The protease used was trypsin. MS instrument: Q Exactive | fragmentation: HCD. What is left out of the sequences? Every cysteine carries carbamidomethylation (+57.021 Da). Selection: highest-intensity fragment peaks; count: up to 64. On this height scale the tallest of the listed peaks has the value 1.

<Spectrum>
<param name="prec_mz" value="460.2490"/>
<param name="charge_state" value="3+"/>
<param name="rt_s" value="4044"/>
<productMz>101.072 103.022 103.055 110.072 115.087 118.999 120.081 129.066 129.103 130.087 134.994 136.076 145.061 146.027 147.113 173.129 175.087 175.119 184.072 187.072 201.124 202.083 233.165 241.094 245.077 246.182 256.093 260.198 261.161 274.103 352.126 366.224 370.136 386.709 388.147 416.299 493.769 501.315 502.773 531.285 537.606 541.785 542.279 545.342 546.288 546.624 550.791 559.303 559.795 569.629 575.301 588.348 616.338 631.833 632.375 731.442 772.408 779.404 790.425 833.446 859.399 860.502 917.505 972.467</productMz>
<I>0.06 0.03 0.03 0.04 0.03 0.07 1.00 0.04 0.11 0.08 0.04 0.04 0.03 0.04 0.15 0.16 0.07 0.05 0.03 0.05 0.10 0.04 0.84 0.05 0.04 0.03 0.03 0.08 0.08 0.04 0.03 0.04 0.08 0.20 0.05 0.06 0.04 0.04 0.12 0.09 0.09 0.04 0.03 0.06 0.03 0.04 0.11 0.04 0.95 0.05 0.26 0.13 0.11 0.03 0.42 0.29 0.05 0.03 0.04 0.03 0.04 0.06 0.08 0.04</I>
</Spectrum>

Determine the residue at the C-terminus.
K, lysine.

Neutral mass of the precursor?
M = (m/z − 1.00728) × 3 = 1377.725 Da.

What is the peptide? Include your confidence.
FIGGSGQ(deam)VSERIK
ID confidence: secure

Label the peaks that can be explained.
147.113 -> y1 | 260.198 -> y2 | 416.299 -> y3 | 545.342 -> y4 | 632.375 -> y5 | 731.442 -> y6 | 366.224 -> y6 2+ | 917.505 -> y8 | 502.773 -> y9 2+ | 531.285 -> y10 2+ | 559.795 -> y11 2+ | 616.338 -> y12 2+ | 261.161 -> b2 | 129.103 -> y1-H2O | 130.087 -> y1-NH3 | 493.769 -> y9-H2O 2+ | 550.791 -> y11-H2O 2+ | 233.165 -> a2 | 145.061 -> int(GS) | 184.072 -> int(GGS-H2O) | 187.072 -> int(GQ(deam)) | 202.083 -> int(GGS) | 256.093 -> int(SGQ(deam)-H2O) | 274.103 -> int(SGQ(deam)) | 120.081 -> immonium F

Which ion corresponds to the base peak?
The ion at m/z 120.081 is immonium F, corresponding to the immonium ion of phenylalanine.

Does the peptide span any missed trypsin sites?
1, after R11.